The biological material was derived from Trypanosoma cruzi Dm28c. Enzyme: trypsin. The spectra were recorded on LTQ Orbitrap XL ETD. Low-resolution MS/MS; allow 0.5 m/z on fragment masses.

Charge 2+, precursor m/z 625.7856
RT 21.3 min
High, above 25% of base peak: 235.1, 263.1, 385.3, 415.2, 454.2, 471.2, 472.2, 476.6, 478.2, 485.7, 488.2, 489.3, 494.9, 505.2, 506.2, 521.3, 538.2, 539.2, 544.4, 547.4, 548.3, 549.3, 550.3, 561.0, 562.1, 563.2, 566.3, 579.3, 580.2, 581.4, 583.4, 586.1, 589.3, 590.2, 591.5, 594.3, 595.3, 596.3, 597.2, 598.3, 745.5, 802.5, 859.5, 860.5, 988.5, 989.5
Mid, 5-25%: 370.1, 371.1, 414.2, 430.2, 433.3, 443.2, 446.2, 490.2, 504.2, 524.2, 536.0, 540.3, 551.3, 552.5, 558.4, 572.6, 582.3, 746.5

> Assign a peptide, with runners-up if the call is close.
YVEGGPTNEER (prob. 99%)

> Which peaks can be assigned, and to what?
235.1 a2
263.1 b2
430.2 y8^2
433.3 y3
494.9 y9^2
506.2 b5
544.4 y10^2
547.4 y4
745.5 y6
746.5 y6 M+1
802.5 y7
859.5 y8
860.5 y8 M+1
988.5 y9
989.5 y9 M+1